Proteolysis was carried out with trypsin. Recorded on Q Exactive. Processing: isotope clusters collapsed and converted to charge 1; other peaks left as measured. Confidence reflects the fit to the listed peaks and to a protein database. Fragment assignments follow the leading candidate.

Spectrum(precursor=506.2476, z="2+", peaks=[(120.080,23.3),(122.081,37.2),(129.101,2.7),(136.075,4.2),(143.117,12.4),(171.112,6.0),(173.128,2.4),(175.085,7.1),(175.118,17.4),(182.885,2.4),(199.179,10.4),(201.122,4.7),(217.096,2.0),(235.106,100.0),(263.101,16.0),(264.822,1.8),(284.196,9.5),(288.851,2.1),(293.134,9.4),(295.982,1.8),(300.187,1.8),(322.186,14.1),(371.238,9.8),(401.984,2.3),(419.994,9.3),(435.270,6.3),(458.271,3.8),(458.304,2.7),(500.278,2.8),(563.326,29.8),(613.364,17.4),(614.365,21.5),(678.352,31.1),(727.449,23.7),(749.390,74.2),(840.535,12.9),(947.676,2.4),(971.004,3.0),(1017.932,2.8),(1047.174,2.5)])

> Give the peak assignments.
120.080 (F immonium); 175.118 (y1+); 235.106 (a2+); 263.101 (b2+); 322.186 (y2+); 435.270 (y3+); 563.326 (y4+); 678.352 (y5+); 749.390 (y6+)

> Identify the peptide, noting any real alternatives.
DFADQLFR
Match confidence: secure, 99%

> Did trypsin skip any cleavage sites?
Count: 0.